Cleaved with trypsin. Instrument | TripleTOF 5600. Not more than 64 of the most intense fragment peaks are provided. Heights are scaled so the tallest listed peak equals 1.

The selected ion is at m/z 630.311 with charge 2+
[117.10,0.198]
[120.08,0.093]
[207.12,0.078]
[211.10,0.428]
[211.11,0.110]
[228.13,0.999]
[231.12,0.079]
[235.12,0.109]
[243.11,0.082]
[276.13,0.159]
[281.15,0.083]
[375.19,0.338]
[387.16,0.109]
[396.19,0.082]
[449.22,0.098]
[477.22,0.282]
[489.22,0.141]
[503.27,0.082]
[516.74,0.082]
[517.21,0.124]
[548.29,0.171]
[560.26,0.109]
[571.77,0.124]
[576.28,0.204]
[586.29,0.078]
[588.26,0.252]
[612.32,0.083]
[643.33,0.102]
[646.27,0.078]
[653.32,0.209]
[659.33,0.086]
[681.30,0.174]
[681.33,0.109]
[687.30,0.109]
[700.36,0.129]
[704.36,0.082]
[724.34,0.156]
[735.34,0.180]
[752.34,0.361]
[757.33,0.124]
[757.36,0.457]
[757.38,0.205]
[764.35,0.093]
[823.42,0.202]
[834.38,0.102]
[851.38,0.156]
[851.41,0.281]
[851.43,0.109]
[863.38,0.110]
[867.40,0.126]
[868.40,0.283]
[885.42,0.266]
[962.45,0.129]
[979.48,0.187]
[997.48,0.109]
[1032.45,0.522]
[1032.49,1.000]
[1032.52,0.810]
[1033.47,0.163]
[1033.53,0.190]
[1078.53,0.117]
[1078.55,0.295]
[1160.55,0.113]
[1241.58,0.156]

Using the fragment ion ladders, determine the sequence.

Charge 2+ and m/z 630.311 put the neutral mass of the precursor at 1258.607 Da.

Series: y; read from: C-terminus; start: water plus a proton (19.018):
y2 281.15: +262.13 = a mass that would fit V + Y
y 586.29: +305.14 = unidentified residues
y 643.33: +57.04 = G
y 757.36: +114.03 = perhaps N, or G + G
y 885.42: +128.06 = Q
y 1032.49: +147.07 = F
y 1160.55: +128.06 = Q
Final y -> MH+: 99.06 = V

With a proton (1.007) as the starting point, the b ladder from the N-terminus reads:
b2 228.13: +227.12 = a mass that would fit A + R, or L/I + N, or Q + V
b4 503.27: +275.14 = a mass that would fit F + Q, or K + M(+15.99)
b 979.48: +476.21 = unidentified residues
b 1078.55: +99.07 = V
The gap from the last b ion to the whole peptide (MH+, less water) is 163.05, which corresponds to Y

These steps get as far as VQFQ{114.03}G{305.14}VY, leaving the gaps open.

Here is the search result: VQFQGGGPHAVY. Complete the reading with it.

- GG: calculated 114.043, observed 114.03
- PHA: calculated 305.149, observed 305.14
The peptide's calculated mass is 1258.609 Da.

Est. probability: 99%
Explained peaks:
y10	1032.49
b2	228.13
y8	757.36
b11	1078.55
y9-NH3	868.40
y9	885.42
b10	979.48
b10-NH3	962.45
y11	1160.55
y6	643.33
y2	281.15
b4	503.27
y10++	516.74
y5	586.29